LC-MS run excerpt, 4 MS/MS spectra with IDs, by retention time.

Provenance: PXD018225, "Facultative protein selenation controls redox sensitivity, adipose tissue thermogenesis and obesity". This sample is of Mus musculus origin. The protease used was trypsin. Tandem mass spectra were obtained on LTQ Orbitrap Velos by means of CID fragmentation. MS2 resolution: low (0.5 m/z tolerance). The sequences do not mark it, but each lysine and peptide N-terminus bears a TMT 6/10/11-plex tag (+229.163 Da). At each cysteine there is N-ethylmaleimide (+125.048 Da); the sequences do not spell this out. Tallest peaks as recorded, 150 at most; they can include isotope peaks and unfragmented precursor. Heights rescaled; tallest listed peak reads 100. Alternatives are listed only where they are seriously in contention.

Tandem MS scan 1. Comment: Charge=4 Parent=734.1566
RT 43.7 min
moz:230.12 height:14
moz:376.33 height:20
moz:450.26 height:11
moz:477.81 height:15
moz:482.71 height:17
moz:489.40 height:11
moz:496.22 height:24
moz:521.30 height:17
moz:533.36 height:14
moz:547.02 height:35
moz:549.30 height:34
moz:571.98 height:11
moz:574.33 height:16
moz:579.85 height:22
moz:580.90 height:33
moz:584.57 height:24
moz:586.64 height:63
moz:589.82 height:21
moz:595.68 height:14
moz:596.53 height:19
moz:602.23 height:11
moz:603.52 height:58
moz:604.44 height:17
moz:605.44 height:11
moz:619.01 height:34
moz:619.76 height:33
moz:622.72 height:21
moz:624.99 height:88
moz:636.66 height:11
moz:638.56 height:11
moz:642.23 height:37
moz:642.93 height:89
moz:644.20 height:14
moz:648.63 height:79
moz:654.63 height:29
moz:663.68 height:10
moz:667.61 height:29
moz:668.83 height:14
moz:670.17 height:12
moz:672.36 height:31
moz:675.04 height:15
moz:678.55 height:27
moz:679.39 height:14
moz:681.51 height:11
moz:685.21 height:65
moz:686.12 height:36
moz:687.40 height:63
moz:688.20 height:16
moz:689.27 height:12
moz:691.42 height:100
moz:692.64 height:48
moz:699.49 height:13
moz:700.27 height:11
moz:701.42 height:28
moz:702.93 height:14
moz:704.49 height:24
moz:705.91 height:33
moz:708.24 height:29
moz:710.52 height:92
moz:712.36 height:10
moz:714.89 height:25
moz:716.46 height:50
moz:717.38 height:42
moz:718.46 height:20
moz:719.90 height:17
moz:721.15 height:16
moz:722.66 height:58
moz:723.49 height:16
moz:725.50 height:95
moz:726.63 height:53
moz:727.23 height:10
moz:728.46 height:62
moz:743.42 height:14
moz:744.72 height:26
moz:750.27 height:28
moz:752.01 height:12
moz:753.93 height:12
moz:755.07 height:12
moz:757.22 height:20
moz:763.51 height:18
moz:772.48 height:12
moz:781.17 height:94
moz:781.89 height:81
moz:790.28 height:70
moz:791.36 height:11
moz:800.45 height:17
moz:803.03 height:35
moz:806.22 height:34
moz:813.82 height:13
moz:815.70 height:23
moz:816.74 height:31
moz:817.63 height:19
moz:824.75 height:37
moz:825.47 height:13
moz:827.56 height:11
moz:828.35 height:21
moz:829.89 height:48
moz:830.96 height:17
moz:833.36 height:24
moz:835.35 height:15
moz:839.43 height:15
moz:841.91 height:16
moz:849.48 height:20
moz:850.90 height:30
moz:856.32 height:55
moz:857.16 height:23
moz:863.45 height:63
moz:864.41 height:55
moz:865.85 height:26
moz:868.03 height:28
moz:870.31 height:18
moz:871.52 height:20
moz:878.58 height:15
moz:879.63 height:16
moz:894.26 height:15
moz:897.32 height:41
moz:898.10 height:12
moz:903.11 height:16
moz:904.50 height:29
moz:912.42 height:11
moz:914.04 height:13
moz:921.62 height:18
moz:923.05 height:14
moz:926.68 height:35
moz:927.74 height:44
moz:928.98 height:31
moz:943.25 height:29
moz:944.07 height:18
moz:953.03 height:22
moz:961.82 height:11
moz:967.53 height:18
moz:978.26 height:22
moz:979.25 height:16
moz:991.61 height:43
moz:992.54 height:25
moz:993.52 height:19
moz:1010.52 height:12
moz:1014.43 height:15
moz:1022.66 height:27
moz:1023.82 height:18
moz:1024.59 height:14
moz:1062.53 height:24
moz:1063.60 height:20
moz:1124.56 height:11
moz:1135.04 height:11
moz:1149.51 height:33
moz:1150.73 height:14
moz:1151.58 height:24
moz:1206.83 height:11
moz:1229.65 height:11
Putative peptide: KFGSLTLPEESHSAQGASVVFQR
Conf.: very high, 99%
Mass error: +5.5 ppm | Backbone bonds with an ion: 12 of 22 | Order taken from the database: K1-S4, L5-T6, A14-Q15, G16-V19, F21-R23
Explained peaks: y3 450.26, y4 549.30, y8 863.45, y10 1062.53, y11 1149.51, y13++ 687.40, y14++ 752.01, y15++ 816.74, y17++ 921.62, b4 878.58, b6++ 547.02, b7++ 603.52, b10++ 781.17, b11++ 824.75, b13+++ 624.99, a3 763.51, b9++ or b2-H2O 716.46, y9 or b5 991.61, y10 iso1 1063.60

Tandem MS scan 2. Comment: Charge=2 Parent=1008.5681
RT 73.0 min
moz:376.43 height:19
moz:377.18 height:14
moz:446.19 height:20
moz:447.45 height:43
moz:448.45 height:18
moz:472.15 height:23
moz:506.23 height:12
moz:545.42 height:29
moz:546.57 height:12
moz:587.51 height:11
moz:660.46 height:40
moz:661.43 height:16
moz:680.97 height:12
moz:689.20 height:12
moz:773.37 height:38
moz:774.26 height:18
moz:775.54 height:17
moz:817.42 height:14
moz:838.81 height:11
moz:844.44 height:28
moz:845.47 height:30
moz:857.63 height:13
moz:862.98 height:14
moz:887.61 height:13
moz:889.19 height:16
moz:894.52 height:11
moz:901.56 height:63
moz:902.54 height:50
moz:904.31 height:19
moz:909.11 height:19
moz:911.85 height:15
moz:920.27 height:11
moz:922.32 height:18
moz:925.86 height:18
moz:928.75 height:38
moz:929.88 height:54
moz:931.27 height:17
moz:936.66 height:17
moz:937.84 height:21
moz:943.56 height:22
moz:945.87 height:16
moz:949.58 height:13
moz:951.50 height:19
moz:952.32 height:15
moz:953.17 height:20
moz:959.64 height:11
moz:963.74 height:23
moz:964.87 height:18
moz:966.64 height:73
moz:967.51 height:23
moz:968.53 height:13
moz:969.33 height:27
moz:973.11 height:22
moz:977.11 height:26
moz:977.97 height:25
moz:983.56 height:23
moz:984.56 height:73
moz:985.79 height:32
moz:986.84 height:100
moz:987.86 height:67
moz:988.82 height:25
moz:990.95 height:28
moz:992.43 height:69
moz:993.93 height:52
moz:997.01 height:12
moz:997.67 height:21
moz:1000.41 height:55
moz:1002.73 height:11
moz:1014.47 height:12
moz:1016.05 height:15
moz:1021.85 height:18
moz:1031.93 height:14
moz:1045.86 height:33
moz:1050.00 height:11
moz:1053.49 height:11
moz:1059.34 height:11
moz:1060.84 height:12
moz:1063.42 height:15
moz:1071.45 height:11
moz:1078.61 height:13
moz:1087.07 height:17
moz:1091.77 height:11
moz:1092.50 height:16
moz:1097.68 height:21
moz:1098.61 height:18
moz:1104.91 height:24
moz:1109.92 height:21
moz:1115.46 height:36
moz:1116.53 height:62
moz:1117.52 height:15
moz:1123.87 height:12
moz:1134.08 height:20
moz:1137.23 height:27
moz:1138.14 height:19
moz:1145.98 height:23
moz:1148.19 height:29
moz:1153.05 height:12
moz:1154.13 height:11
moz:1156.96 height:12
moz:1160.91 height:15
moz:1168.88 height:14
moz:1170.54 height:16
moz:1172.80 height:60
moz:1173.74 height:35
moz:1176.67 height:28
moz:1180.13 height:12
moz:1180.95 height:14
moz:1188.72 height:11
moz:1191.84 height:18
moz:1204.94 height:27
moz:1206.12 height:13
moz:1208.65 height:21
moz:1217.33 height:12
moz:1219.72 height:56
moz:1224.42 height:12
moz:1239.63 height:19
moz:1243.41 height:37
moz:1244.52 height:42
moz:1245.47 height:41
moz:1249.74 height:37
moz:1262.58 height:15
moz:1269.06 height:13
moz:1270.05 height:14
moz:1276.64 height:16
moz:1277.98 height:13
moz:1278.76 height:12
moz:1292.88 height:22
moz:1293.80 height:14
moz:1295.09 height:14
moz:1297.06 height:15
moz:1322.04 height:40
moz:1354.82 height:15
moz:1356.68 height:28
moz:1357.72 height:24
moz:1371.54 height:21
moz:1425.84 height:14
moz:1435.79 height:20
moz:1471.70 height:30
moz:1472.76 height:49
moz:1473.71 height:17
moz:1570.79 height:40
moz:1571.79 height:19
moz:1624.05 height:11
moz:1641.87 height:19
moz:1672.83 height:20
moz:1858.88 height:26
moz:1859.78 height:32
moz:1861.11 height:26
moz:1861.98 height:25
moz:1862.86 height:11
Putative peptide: DTVCAGLTGAINVAK
Conf.: very high, 99%
Mass error: +4.4 ppm | Backbone bonds with an ion: 8 of 14 | Order taken from the database: D1-T2, C4-A5, G6-L7, G9-I11, N12-V13
Explained peaks: y1 376.43, y2 447.45, y4 660.46, y7 901.56, y8 1002.73, y10 1172.80, y12 1471.70, y13 1570.79, b2 446.19, b3 545.42, b7 1014.47, b11 1356.68, b4 or y5 773.37, b5 or y6 844.44, y9-H2O or b8-H2O 1097.68, b8 or y9 1115.46, b10 or y11 1243.41, precursor-NH3++ 1000.41, y2 iso1 448.45, y4 iso1 661.43, y10 iso1 1173.74, b11 iso1 1357.72, y13 iso1 1571.79

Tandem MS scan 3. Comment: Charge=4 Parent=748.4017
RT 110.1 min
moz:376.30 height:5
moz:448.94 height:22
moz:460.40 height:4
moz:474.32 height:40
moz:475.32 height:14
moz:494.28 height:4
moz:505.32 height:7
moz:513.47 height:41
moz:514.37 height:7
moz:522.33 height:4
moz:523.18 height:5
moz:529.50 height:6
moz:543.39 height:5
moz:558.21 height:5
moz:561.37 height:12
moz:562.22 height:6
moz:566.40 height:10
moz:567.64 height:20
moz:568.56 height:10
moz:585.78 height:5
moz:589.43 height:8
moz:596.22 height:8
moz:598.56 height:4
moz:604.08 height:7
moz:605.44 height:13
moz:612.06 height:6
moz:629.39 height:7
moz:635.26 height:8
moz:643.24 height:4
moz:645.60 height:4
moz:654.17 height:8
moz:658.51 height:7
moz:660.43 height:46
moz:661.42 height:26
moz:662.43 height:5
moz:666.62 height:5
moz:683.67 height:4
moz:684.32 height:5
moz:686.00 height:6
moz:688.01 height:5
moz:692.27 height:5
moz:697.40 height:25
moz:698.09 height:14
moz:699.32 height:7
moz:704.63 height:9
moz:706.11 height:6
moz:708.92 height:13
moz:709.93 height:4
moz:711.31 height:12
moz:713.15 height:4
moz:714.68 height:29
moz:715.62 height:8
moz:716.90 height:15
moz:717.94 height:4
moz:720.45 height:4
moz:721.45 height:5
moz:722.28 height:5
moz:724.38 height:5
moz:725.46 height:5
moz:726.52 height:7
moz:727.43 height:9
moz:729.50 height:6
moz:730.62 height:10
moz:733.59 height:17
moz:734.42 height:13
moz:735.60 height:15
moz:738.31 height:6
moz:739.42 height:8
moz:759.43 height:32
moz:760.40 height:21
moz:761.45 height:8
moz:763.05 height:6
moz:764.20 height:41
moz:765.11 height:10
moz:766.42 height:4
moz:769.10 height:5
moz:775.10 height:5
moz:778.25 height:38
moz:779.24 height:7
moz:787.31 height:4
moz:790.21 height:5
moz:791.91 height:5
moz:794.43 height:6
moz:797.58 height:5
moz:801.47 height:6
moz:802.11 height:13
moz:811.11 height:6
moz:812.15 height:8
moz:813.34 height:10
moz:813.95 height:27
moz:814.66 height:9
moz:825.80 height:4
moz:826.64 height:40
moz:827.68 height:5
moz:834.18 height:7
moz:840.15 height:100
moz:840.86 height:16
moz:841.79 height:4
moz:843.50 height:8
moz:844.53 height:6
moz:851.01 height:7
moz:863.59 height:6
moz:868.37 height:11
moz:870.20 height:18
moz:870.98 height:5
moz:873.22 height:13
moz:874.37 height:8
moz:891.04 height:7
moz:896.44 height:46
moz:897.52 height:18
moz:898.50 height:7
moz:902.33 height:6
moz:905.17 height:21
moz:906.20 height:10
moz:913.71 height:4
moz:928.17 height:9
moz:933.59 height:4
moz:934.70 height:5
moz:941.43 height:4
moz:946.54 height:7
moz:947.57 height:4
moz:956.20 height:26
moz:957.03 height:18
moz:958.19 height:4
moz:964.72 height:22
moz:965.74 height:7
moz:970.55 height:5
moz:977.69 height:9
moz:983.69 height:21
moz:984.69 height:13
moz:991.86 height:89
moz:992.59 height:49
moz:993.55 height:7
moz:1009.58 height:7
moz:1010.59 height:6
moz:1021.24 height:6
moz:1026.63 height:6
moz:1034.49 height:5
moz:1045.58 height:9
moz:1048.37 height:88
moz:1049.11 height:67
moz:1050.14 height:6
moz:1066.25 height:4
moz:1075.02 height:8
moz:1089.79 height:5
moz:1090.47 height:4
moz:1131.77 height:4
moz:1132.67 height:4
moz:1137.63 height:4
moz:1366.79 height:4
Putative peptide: VQAERPDTMLGVVCGALHVADVSLR
Conf.: very high, 99%
Mass error: +3.2 ppm | Backbone bonds with an ion: 11 of 24 | Order taken from the database: V1-D7, T8-G11, V13-C14, V22-R25
Explained peaks: y4 474.32, y5 589.43, y6 660.43, y7 759.43, y8 896.44, y8++ 448.94, y9 1009.58, y11 1137.63, y18++ 983.69, b7++ 513.47, b11++ 714.68, b12++ 764.20, b15++ 956.20, b16++ 991.86, b17++ 1048.37, b21+++ 840.15, y9-NH3 992.59, y4 iso1 475.32, y6 iso1 661.42, y8 iso1 897.52, y9-NH3 iso1 993.55

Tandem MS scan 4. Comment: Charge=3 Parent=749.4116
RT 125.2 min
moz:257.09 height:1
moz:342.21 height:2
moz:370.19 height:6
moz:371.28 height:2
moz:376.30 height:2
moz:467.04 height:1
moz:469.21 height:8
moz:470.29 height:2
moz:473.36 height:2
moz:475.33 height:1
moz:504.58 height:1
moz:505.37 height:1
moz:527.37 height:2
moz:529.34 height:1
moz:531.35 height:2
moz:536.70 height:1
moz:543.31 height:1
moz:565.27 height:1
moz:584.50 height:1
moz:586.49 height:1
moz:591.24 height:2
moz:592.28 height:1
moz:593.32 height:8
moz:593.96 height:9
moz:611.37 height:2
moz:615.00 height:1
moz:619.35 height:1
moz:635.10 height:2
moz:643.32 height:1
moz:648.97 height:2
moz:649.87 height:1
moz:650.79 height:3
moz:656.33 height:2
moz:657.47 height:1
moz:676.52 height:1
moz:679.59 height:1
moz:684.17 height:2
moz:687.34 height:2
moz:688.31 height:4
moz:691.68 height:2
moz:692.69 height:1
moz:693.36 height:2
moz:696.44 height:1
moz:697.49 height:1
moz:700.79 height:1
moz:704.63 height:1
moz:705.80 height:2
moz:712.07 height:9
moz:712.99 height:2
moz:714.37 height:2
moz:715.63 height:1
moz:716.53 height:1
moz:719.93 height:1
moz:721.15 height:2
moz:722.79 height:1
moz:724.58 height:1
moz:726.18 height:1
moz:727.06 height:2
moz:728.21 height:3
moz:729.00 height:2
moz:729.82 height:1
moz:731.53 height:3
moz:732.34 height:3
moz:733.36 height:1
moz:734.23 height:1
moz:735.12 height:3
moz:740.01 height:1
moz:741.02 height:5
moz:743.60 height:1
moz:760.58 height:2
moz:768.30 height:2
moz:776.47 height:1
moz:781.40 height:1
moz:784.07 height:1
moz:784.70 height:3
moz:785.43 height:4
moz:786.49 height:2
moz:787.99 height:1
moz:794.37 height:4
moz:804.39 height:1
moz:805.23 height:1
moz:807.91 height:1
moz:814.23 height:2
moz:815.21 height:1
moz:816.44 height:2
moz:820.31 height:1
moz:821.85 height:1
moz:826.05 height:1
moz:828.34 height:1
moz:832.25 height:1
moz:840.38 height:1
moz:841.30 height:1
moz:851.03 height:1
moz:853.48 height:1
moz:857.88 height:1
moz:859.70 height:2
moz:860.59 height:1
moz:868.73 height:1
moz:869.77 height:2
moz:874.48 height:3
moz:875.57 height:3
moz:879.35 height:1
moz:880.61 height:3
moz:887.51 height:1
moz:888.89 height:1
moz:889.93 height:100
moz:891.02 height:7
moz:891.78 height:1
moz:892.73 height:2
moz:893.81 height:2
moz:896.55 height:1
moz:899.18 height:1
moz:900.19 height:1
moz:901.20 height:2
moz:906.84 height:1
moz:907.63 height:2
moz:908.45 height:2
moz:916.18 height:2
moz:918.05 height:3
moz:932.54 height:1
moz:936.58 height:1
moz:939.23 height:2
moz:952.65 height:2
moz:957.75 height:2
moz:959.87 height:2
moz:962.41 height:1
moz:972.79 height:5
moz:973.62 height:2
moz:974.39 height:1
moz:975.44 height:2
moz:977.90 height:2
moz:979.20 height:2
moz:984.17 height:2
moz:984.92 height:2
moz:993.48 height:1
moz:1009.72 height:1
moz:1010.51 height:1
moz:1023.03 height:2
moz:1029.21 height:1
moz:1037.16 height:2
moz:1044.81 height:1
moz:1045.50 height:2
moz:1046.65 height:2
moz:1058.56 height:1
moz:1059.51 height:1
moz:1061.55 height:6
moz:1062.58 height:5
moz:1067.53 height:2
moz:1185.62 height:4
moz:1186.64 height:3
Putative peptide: SLLLEFEPDVEDTLLQR
Conf.: high, 90%
Mass error: +3.8 ppm | Backbone bonds with an ion: 3 of 16 | Order taken from the database: S1-E5, F6-E7, P8-V10, E11-R17
Explained peaks: y7 874.48, y10 1185.62, y10++ 593.32, y12++ 731.53, b5 785.43, b7 1061.55, b5 iso1 786.49, b7 iso1 1062.58, y10 iso1 1186.64